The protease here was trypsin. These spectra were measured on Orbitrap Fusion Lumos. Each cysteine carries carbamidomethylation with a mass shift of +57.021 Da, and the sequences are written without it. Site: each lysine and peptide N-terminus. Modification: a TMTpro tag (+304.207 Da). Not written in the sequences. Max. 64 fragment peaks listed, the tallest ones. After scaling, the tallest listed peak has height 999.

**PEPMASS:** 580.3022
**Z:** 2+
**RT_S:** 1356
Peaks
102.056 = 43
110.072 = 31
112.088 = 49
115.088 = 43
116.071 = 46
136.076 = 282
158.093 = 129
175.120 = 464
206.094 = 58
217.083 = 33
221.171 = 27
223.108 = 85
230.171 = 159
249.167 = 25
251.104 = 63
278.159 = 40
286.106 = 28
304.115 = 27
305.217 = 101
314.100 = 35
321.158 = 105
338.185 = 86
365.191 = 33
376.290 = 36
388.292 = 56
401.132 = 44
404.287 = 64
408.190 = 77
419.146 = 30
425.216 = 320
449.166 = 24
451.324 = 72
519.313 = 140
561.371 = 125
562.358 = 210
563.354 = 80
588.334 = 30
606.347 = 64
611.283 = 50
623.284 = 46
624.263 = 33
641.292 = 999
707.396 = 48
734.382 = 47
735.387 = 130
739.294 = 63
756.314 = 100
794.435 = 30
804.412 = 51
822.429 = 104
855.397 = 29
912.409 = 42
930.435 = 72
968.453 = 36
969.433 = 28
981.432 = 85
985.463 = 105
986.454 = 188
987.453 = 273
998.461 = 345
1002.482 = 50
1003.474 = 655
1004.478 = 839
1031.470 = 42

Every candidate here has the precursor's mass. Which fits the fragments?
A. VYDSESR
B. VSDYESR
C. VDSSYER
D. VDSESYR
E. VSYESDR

D (VDSESYR).

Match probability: 99%
Peaks accounted for: 102.056 immonium E | 112.088 immonium R-NH3 | 136.076 immonium Y | 158.093 y1-NH3 | 175.120 y1 | 217.083 SE internal | 223.108 SY-CO internal | 251.104 SY internal | 286.106 SES-H2O internal | 304.115 SES internal | 305.217 whole tag | 321.158 y2-NH3 | 338.185 y2 | 376.290 a1 | 404.287 b1 | 408.190 y3-NH3 | 419.146 DSES internal | 425.216 y3 | 519.313 b2 | 588.334 b3-H2O | 606.347 b3 | 623.284 y5-H2O | 624.263 y5-NH3 | 641.292 y5 | 707.396 a4 | 735.387 b4 | 739.294 y6-NH3 | 756.314 y6 | 804.412 b5-H2O | 822.429 b5